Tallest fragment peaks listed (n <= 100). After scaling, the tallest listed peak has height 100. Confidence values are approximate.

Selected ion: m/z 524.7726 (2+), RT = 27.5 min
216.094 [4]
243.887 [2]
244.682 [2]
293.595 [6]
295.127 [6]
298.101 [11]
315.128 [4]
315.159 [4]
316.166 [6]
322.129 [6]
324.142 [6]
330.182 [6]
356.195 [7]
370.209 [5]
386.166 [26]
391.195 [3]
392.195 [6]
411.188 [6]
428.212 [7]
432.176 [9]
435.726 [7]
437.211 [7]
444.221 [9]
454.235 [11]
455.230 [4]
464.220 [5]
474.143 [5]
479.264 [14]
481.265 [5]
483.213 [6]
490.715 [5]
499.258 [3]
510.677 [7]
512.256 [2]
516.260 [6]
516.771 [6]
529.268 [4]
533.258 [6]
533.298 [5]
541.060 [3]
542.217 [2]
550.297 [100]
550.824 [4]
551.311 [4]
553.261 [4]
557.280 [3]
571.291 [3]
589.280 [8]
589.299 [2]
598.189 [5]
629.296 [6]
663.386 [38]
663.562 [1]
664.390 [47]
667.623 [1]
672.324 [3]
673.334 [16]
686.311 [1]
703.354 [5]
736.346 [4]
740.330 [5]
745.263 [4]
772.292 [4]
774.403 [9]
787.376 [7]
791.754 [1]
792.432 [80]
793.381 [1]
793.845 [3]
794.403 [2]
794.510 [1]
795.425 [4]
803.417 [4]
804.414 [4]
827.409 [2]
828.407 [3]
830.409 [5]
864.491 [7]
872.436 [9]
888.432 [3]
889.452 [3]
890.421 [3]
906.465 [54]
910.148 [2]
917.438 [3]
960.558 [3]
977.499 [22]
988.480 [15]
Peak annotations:
| m/z | ion |
|---|---|
| 479.264 | y4 |
| 550.297 | y5 |
| 663.386 | y6 |
| 792.432 | y7 |
| 906.465 | y8 |
| 977.499 | y9 |
| 386.166 | b4 |
| 499.258 | b5 |
| 774.403 | y7-H2O |
| 889.452 | y8-NH3 |
| 553.261 | b6-NH3 |
| 827.409 | b8-H2O |
| 516.260 | p-NH3 2+ |
| 315.128 | internal-ANE |
| 428.212 | internal-ANEL |
Peptide: AANELAFQGK
Posterior probability: 0.99
Not ruled out: none found
Mods: none
Theoretical neutral mass: 1047.5349 Da
Matched intensity: 48%
Backbone bonds with an ion: 6 of 9
Species: Flavobacterium johnsoniae
Neutral mass: 1047.531 Da
Order not fixed by the main ion series: F7-K10

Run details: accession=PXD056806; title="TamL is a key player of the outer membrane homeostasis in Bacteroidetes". organism=Flavobacterium johnsoniae. The sample: medium: CYE medium. The digest was prepared with trypsin. The instrument was timsTOF Pro.